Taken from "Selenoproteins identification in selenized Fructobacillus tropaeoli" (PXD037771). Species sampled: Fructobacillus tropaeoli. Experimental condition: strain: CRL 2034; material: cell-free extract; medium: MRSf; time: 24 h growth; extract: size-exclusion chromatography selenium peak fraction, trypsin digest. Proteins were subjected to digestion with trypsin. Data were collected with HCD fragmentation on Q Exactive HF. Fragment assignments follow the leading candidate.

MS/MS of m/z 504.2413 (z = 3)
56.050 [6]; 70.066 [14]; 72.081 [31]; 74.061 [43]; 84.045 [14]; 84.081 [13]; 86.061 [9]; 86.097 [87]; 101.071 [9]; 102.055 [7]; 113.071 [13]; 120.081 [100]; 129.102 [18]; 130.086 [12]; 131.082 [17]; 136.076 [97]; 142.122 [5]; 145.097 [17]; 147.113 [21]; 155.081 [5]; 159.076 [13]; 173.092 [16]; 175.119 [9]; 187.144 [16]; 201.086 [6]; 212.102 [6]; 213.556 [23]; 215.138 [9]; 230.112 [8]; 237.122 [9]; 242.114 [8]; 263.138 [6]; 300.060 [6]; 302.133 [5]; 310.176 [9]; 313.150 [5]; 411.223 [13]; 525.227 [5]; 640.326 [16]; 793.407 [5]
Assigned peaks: 147.11 [y1 +K], 74.06 [y1^2], 310.18 [y2 +Y], 411.22 [y3 +T], 640.33 [y5 +TQ], 159.08 [b2 +GT], 129.10 [y1-H2O], 130.09 [y1-NH3], 242.11 [b3-H2O], 313.15 [b4-H2O], 131.08 [a2], 145.10 [internal TA-CO], 155.08 [internal TA-H2O], 173.09 [internal TA], 201.09 [internal AE], 212.10 [internal TQ-H2O], 230.11 [internal TQ], 302.13 [internal TAE], 84.05 [E-H2O immonium], 84.08 [K-NH3 immonium], 101.07 [Q immonium], 102.06 [E immonium], 120.08 [F immonium], 136.08 [Y immonium]
Likeliest peptide: GTTAETYFTQTYK
Posterior probability: 90%
Alternative assignments: none in contention
Chemical formula: C68H99N15O24
Theoretical neutral mass: 1509.6987 Da
Matched intensity: 65%
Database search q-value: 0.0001
Observed mass: 1509.702 Da
Order not fixed by the main ion series: G1-T2, T3-F8, T9-Q10